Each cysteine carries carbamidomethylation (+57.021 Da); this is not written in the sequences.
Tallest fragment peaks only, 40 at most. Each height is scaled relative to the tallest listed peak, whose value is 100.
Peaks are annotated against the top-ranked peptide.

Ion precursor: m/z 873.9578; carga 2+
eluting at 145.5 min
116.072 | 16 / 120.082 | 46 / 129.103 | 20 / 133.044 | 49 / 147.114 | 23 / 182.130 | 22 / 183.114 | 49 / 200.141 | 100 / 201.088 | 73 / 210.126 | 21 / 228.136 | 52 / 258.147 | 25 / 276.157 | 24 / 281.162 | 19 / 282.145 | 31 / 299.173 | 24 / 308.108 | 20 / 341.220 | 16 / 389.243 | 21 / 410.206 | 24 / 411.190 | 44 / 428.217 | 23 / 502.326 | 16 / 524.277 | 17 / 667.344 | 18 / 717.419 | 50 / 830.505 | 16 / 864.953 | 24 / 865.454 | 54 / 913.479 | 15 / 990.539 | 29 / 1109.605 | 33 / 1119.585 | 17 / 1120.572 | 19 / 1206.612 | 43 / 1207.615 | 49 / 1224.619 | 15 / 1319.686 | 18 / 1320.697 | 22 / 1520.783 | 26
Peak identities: y1-18 at 129.103, C(cam) immonium at 133.044, y1 at 147.114, a2 at 200.141, int(AE) at 201.088, b2-18 at 210.126, b2 at 228.136, y2-18 at 258.147, y2 at 276.157, b3-18 at 281.162, b3-17 at 282.145, b3 at 299.173, y3 at 389.243, b4-18 at 410.206, b4-17 at 411.190, b4 at 428.217, y4 at 502.326, b5-17 at 524.277, y7 at 717.419, y8 at 830.505, precursor-18^2+ at 864.953, y9 at 990.539, y10 at 1119.585, y11 at 1206.612, y11 isotope at 1207.615, y12 at 1319.686, y12 isotope at 1320.697
Plausible peptides: {"QVAELSECIGSALIQ(deam)K": "confident, 99%"}
Modified residues: deamidation on Q15; Molecular formula: C74H127N19O27S; Calculated mass: 1745.8870 Da; Precursor error: +8.1 ppm; Explained intensity: 71%; Protein: Long-chain-fatty-acid--CoA ligase 1 (ACSL1, P33121); Residues: 125-140; Taxon: Homo sapiens; Measured neutral mass: 1745.901 Da

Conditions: This sample is of Homo sapiens origin. The sample: method: Q Exactive, LC-MS/MS. Proteolytic enzyme: trypsin. Ions fragmented via HCD.